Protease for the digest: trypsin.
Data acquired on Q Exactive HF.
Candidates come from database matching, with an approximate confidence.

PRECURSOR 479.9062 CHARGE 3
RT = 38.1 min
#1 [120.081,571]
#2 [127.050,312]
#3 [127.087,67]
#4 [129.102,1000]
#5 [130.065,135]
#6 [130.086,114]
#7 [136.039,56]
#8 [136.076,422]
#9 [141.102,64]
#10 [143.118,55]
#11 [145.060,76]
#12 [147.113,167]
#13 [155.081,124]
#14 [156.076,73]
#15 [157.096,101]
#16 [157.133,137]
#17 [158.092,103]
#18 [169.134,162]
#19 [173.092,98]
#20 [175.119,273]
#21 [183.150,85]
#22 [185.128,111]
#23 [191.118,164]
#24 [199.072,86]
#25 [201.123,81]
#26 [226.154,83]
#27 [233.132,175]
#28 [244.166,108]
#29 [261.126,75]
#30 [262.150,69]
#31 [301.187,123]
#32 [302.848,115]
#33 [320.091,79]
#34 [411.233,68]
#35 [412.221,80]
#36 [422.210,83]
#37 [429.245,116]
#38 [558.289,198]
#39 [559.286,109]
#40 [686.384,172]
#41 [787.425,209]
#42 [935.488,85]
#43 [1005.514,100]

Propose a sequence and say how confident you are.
{"GDM(+15.99)IAFTKEQGPK": "confident, 99%"}

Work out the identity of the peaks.
129.102 [y1-H2O+] | 120.081 [imm(F)] | 787.425 [y7+] | 558.289 [y5+] | 686.384 [y6+] | 147.113 [y1+] | 301.187 [y3+] | 429.245 [y4+] | 130.086 [y1-NH3+] | 244.166 [y2+] | 226.154 [y2-H2O+] | 412.221 [y4-NH3+] | 320.091 [b3+] | 145.060 [a2+] | 411.233 [y4-H2O+]